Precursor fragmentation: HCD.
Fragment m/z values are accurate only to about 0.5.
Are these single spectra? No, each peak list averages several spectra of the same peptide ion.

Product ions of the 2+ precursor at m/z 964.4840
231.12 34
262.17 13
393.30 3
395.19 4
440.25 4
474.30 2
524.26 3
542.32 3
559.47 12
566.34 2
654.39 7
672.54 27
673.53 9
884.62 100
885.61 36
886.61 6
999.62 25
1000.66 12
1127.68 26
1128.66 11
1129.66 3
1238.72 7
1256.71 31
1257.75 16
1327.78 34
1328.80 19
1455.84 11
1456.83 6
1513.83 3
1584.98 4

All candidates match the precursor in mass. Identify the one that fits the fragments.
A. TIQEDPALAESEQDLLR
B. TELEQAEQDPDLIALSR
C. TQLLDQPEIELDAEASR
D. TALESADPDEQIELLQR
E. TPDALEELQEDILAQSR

Candidate B. Matched b and y fragment ions: 1 for A, 11 for B, 2 for C, 1 for D and 1 for E.

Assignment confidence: 0.99
Assignments:
| m/z | ion |
|---|---|
| 262.17 | y2 |
| 559.47 | y5 |
| 672.54 | y6 |
| 884.62 | y8 |
| 999.62 | y9 |
| 1127.68 | y10 |
| 1256.71 | y11 |
| 1327.78 | y12 |
| 1455.84 | y13 |
| 1584.98 | y14 |
| 231.12 | b2 |
| 542.32 | y5-17 |
| 654.39 | b6-18 |
| 673.53 | y6 isotope |
| 885.61 | y8 isotope |
| 1000.66 | y9 isotope |
| 1128.66 | y10 isotope |
| 1257.75 | y11 isotope |
| 1328.80 | y12 isotope |
| 1456.83 | y13 isotope |